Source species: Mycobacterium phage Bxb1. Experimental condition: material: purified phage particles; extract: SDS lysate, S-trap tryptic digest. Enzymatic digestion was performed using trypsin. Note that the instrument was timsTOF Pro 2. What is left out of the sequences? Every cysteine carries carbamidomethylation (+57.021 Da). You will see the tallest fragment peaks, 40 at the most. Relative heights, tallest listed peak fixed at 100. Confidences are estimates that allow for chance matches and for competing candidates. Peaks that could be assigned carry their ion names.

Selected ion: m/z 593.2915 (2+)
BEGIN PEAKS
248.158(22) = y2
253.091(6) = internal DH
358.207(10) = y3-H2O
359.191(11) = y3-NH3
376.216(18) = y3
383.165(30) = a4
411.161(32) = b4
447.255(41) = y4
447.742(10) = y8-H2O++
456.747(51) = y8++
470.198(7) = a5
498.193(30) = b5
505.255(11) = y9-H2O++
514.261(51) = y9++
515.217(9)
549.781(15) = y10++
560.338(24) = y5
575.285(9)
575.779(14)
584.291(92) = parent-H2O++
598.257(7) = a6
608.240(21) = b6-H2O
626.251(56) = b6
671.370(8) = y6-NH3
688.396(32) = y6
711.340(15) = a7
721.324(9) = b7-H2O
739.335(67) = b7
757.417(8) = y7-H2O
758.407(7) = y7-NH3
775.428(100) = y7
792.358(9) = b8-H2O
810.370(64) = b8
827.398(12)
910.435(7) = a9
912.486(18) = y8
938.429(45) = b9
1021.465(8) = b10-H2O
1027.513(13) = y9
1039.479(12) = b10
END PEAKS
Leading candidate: SADHSQIAQTK
ID confidence: high
Could also be: none close
PTMs: none
Calculated mass: 1184.5786 Da
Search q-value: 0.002
From protein: Major capsid protein (14, Q9B0A7)
Species: Mycobacterium phage
Termini: one end was not made by the enzyme